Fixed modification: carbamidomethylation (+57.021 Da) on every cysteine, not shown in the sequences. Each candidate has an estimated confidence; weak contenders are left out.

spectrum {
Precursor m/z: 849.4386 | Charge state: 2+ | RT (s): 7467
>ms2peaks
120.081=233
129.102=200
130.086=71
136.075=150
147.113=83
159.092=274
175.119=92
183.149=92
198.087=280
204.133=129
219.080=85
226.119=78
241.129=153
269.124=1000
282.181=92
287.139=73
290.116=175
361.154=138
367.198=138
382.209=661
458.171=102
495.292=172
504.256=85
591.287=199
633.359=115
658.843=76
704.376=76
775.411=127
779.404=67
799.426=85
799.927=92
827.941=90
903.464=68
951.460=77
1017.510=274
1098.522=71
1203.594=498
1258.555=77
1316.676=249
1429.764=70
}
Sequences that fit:
#1 [Carbamyl]-GPALLWNQALSHYGK [90%]
Mods: carbamylation on the N-terminus; Molecular formula: C78H116N22O21; Intensity explained: 77%; Organism: Nematostella vectensis; Stretches of unproven order: none
Peak annotations:
y_1: 147.11
y_2: 204.13
y_3: 367.20
y_4: 504.26
y_5: 591.29
y_6: 704.38
y_7: 775.41
y_8: 903.46
y_9: 1017.51
y_10: 1203.59
y_11: 1316.68
y_11^2: 658.84
y_12: 1429.76
y_14^2: 799.43
b_2: 198.09
b_3: 269.12
b_4: 382.21
b_5: 495.29
y_1-H2O: 129.10
y_1-NH3: 130.09
a_3: 241.13
int. PAL: 282.18
Y immonium: 136.08
W immonium: 159.09
y_14^2 13C: 799.93

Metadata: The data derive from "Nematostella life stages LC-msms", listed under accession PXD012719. The origin of the sample is Nematostella vectensis. The peptides result from digestion with trypsin. MS/MS on Q Exactive, fragmentation by HCD.